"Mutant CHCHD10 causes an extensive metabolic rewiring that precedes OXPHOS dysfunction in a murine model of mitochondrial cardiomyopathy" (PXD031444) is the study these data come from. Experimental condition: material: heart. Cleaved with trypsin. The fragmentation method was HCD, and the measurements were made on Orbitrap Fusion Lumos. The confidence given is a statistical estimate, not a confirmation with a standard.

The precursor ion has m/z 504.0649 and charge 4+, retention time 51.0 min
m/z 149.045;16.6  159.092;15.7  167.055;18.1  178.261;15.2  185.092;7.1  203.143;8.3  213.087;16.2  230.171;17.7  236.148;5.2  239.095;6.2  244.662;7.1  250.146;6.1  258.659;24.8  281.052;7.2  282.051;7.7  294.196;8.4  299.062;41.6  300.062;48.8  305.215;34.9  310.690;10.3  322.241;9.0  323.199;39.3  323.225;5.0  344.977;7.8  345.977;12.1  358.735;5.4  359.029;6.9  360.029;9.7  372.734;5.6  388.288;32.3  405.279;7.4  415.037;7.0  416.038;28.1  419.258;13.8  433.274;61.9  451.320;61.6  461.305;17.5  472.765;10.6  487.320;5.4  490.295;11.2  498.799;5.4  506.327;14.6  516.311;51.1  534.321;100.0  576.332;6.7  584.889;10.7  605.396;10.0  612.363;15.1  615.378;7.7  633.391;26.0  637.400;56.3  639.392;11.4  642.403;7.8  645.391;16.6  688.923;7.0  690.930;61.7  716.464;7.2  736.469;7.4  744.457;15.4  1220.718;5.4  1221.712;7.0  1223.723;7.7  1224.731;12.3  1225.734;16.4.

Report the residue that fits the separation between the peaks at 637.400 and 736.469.
The two peaks differ by 99.069; this matches valine (V), residue mass 99.068.

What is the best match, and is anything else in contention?
[+304.2071]-QTVPDK[+304.2071]VWK[+304.2071]
Conf.: 99%
Also possible: none in contention

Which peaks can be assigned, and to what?
m/z 159.092: imm(W)
m/z 185.092: int. PD-CO
m/z 213.087: int. PD
m/z 305.215: intact tag
m/z 310.690: y(2)-NH3++
m/z 405.279: a(1)
m/z 433.274: b(1)
m/z 451.320: y(1)
m/z 506.327: a(2)
m/z 516.311: b(2)-H2O
m/z 534.321: b(2)
m/z 584.889: y(4)++
m/z 605.396: a(3)
m/z 615.378: b(3)-H2O
m/z 633.391: b(3)
m/z 637.400: y(2)
m/z 639.392: b(6)++
m/z 642.403: y(5)++
m/z 645.391: int. PDK[+304.2071]
m/z 688.923: b(7)++
m/z 690.930: y(6)++
m/z 736.469: y(3)
m/z 744.457: int. VPDK[+304.2071]